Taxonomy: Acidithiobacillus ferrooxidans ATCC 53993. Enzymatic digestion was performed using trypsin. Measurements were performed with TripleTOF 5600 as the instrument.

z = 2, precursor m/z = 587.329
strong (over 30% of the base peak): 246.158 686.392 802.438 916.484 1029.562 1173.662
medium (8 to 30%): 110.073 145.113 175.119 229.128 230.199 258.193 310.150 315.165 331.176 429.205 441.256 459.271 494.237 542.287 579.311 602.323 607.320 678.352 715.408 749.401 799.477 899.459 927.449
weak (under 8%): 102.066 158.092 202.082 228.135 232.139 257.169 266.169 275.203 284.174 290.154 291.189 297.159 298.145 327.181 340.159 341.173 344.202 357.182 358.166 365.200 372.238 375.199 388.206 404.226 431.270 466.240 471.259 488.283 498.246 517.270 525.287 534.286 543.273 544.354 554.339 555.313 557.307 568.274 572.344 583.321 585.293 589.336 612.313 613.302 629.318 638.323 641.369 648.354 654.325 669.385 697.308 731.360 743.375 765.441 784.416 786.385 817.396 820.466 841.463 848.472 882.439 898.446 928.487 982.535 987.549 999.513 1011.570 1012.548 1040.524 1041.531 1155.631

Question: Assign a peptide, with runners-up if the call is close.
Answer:
1. (+144.10)-INSLNLEAR (99%)

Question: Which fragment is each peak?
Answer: 158.092 = y1-NH3; 175.119 = y1; 229.128 = y2-NH3; 230.199 = a1; 246.158 = y2; 258.193 = b1; 315.165 = internal-NSL; 357.182 = y3-H2O; 358.166 = y3-NH3; 372.238 = b2; 375.199 = y3; 431.270 = a3; 441.256 = b3-H2O; 459.271 = b3; 471.259 = y4-NH3; 488.283 = y4; 544.354 = a4; 554.339 = b4-H2O; 572.344 = b4; 585.293 = y5-NH3; 602.323 = y5; 686.392 = b5; 715.408 = y6; 784.416 = y7-H2O; 799.477 = b6; 802.438 = y7; 899.459 = y8-NH3; 916.484 = y8; 982.535 = b8-NH3; 1173.662 = parent

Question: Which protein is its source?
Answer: Cation transporter (A4H96_04590, A0A179BMG5), residues 56 to 64.

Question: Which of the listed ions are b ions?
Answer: b1, b2, b3, b4, b5 and b6.

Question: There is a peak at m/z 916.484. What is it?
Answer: You are looking at y8 at m/z 916.484, which corresponds to the last 8 residues (NSLNLEAR), charge 1+.